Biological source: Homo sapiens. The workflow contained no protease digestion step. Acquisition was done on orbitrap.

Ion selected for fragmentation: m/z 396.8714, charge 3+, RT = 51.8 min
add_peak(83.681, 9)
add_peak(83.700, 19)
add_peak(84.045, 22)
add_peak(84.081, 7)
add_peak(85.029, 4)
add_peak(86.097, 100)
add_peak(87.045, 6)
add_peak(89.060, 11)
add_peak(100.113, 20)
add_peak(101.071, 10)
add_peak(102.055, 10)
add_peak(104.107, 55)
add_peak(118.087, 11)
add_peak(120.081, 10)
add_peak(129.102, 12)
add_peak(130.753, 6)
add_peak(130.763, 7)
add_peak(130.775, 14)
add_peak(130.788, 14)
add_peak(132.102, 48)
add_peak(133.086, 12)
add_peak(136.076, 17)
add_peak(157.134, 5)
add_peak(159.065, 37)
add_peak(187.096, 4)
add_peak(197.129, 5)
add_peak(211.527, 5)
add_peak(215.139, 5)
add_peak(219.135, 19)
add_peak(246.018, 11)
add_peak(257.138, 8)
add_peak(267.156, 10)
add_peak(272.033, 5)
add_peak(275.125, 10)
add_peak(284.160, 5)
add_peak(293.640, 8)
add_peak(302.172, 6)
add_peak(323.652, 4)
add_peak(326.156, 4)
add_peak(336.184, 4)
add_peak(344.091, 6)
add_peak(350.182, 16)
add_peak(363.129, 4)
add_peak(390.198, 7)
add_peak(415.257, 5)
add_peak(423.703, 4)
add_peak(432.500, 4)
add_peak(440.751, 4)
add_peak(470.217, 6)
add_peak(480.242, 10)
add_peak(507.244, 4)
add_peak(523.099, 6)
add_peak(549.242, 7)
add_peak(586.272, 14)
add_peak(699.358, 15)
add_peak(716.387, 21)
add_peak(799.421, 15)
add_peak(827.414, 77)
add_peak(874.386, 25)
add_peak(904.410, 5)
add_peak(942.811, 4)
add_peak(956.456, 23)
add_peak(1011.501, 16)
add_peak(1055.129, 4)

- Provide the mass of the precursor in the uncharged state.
  1187.592 Da, which is the difference m/z − 1.00728 multiplied by 3.

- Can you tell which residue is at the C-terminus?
  L/I (leucine or isoleucine).

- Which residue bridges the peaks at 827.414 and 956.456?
  The distance between the peaks is 129.042, which fits the residue mass of glutamate (E), 129.043.

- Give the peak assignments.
  y1 +L	132.102
b4	586.272
b4(2+)	293.640
b5 +L	699.358
b5(2+)	350.182
b6 +Q	827.414
b7 +E	956.456
y2-H2O	215.139
b7-NH3(2+)	470.217
a6	799.421
immonium E-H2O	84.045
immonium L/I	86.097
immonium Q	101.071
immonium E	102.055
immonium Y	136.076

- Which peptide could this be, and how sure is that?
  HRYELQETL - firm, 99%

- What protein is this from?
  NUAK family SNF1-like kinase 1 (NUAK1, O60285), residues 53 to 61.